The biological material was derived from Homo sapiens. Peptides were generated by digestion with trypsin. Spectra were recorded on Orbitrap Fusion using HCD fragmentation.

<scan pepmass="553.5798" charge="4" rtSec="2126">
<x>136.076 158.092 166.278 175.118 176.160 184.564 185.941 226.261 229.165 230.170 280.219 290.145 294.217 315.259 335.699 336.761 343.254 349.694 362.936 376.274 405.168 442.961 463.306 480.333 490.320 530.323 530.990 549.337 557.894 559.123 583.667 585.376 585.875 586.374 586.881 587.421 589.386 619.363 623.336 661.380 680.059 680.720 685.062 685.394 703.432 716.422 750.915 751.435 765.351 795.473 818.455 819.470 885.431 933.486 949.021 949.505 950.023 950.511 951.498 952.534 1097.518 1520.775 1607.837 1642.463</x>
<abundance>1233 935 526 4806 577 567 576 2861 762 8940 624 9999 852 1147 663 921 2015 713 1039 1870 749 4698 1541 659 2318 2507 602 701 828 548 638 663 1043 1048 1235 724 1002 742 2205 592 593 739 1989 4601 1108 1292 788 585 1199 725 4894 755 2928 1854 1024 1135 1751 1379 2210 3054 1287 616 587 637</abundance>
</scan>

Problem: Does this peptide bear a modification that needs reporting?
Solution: Modified: yes (a TMT 6/10/11-plex tag on the N-terminus, a TMT 6/10/11-plex tag on K1, a TMT 6/10/11-plex tag on K4, carbamidomethylation on C9 and a TMT 6/10/11-plex tag on K11).

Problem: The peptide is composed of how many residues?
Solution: The peptide is 11 residues long.

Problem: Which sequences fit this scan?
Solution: [TMT6plex]-K[TMT6plex]LGK[TMT6plex]PDFDC[Carbamidomethyl]SK[TMT6plex] [very high]

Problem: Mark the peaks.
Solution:
  230.170 cleaved tag
  442.961 b6(3+)
  885.431 y5
  530.323 b8(3+)
  623.336 y3
  376.274 y1
  463.306 y2
  1097.518 y7
  294.217 b1(2+)
  557.894 b4(2+)
  587.421 b1
  583.667 b9(3+)
  1607.837 y10-NH3

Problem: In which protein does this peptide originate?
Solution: FAD-linked sulfhydryl oxidase ALR (GFER, P55789), residues 180 to 190.

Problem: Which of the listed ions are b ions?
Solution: b1, b4, b6, b8 and b9.